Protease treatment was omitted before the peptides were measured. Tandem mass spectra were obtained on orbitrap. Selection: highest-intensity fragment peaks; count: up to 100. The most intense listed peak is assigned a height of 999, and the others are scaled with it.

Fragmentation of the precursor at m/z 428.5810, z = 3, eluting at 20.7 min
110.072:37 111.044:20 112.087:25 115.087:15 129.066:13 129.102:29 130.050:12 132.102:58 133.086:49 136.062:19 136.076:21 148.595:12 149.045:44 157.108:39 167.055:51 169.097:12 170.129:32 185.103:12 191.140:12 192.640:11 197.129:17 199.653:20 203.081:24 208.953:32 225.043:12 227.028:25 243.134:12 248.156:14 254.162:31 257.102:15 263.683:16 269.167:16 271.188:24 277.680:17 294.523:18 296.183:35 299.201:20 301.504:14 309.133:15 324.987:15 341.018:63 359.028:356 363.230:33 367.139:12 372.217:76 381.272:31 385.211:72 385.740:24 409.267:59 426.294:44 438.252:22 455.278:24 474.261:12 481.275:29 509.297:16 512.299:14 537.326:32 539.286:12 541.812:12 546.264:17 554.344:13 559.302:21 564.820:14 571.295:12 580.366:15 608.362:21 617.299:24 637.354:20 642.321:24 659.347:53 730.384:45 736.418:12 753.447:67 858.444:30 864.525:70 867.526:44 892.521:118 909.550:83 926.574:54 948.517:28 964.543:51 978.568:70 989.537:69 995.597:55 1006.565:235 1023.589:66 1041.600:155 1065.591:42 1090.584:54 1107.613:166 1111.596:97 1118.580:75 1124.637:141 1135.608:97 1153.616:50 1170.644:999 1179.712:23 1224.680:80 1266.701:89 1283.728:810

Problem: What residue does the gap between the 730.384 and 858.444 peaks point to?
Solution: It works out to 128.060, which fits glutamine (Q) (residue mass 128.059).

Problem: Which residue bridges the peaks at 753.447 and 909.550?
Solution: The step is 156.103; arginine (R) has residue mass 156.101 and matches it.

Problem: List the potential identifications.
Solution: RRLQAQRNEL
Confidence in the match: almost certain

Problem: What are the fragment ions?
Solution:
ion	m/z
immonium R-NH3	112.09
y1	132.10
b2-NH3²⁺	148.60
b2²⁺	157.11
y2-H2O	243.13
b4-NH3²⁺	269.17
b4²⁺	277.68
b2-NH3	296.18
b3-NH3	409.27
b3	426.29
b7²⁺	455.28
b8²⁺	512.30
b4-NH3	537.33
b5-NH3	608.36
y5-NH3	642.32
y5	659.35
y6	730.38
b6-NH3	736.42
b6	753.45
y7	858.44
b7-NH3	892.52
b7	909.55
a8	995.60
b8-NH3	1006.57
b8	1023.59
b9-NH3	1135.61
precursor	1283.73

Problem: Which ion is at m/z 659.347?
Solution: The ion y5 gives the peak at m/z 659.347; it corresponds to the last 5 residues (QRNEL), charge 1+.

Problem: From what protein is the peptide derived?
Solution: 26S proteasome regulatory subunit 8 (PSMC5, P62195), residues 43 to 52.

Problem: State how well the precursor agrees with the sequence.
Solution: Against the calculated m/z of 428.5812, the error is -0.5 ppm.